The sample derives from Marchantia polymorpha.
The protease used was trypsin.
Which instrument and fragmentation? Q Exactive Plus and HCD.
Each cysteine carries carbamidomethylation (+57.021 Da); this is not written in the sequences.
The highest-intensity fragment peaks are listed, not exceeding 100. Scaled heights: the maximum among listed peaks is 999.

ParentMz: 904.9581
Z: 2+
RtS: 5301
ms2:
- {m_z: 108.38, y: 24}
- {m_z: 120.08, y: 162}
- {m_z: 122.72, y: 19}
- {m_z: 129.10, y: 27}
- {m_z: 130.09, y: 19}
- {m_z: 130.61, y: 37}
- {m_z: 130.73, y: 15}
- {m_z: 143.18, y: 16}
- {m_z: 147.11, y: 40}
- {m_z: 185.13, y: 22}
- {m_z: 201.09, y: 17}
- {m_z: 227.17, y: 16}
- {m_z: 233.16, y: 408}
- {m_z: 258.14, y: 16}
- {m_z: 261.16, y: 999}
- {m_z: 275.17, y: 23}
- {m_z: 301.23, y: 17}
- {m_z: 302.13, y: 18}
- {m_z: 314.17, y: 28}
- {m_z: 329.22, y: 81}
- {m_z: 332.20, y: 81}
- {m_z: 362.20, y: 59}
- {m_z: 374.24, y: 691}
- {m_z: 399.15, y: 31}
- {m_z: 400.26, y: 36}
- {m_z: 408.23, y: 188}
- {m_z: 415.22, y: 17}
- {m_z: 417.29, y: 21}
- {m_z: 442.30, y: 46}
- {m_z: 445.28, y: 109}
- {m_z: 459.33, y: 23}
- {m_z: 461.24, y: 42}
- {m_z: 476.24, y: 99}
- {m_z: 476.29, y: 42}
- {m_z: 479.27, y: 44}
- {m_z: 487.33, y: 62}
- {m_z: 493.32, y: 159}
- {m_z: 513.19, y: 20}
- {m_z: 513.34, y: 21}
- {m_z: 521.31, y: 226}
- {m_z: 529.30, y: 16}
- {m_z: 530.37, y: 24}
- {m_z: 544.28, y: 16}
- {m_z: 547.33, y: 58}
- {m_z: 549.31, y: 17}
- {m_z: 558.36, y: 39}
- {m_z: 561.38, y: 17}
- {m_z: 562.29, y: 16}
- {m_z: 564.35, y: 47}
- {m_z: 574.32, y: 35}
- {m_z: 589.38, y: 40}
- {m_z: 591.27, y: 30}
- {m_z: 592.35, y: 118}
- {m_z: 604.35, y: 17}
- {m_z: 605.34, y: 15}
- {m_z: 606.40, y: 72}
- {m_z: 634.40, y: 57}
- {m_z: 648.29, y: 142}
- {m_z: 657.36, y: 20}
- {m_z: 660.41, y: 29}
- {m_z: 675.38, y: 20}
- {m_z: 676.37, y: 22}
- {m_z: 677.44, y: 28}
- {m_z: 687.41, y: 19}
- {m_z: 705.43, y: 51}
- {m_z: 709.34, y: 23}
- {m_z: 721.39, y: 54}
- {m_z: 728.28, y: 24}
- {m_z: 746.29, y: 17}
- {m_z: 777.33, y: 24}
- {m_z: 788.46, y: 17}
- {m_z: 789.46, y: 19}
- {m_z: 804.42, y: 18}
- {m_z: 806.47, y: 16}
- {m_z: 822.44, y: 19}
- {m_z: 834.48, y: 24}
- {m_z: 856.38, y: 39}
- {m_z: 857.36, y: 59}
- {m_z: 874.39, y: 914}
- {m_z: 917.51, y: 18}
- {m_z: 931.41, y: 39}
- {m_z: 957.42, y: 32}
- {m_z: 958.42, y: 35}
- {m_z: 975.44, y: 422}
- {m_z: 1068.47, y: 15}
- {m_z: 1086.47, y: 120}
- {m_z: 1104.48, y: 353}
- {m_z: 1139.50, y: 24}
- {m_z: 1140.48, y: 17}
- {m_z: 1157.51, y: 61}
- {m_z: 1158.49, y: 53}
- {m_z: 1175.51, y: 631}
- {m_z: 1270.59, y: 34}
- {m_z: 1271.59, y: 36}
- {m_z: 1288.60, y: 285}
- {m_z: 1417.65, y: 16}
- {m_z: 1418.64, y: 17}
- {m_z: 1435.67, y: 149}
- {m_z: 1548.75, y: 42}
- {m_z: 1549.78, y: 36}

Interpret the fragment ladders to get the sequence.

With a charge of 2+, the precursor at m/z 904.9581 amounts to 1807.902 Da as a neutral molecule.

y-ion ladder, read starting at the C-terminus, from H2O plus a proton (19.018):
y1 147.11: +128.09 = K
y2 275.17: +128.06 = Q
y3 362.20: +87.03 = S
y5 591.27: +229.07 = a mass that would fit D + N
y6 648.29: +57.02 = G
y7 777.33: +129.04 = E
y8 874.39: +97.06 = P
y9 975.44: +101.05 = T
y10 1104.48: +129.04 = E
y11 1175.51: +71.03 = A
y12 1288.60: +113.09 = L/I
y13 1435.67: +147.07 = F
y14 1548.75: +113.08 = L/I
Last y -> MH+ (whole peptide): 260.16 = a mass that would fit F + L/I

b series, reading in from the N-terminus, initial value a proton (1.007):
b2 261.16: +260.15 = a mass that would fit F + L/I
b3 374.24: +113.08 = L/I
b4 521.31: +147.07 = F
b5 634.40: +113.09 = L/I
b6 705.43: +71.03 = A
b7 834.48: +129.05 = E

From these steps alone: [260.15]LFLAETPEG[229.07]SQK. Leu and Ile weigh the same, so both are written L.

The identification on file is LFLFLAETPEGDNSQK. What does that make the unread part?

260.15: LF, 260.152 by calculation
229.07: DN, 229.070 by calculation
Calculated mass 1807.899 Da; observed 1807.902 Da.

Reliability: 0.99
Annotated peaks:
- immonium F, 120.08
- y1-H2O, 129.10
- y1-NH3, 130.09
- y1, 147.11
- internal LA, 185.13
- internal AE, 201.09
- a2, 233.16
- y2-NH3, 258.14
- b2, 261.16
- y2, 275.17
- internal AET, 302.13
- internal LAE, 314.17
- internal FLA, 332.20
- y3, 362.20
- b3, 374.24
- internal PEGD, 399.15
- internal FLF, 408.23
- internal LAET, 415.22
- internal LFLA, 445.28
- internal FLAE, 461.24
- a4, 493.32
- internal PEGDN, 513.19
- b4, 521.31
- y5, 591.27
- a5, 606.40
- b5, 634.40
- y6, 648.29
- a6, 677.44
- b6, 705.43
- y13-H2O^2, 709.34
- y7, 777.33
- b7, 834.48
- y8-H2O, 856.38
- y8-NH3, 857.36
- y8, 874.39
- b8-H2O, 917.51
- y9-H2O, 957.42
- y9-NH3, 958.42
- y9, 975.44
- y10-H2O, 1086.47
- y10, 1104.48
- y11-H2O, 1157.51
- y11-NH3, 1158.49
- y11, 1175.51
- y12-H2O, 1270.59
- y12-H2O M+1, 1271.59
- y12, 1288.60
- y13-H2O, 1417.65
- y13-NH3, 1418.64
- y13, 1435.67
- y14, 1548.75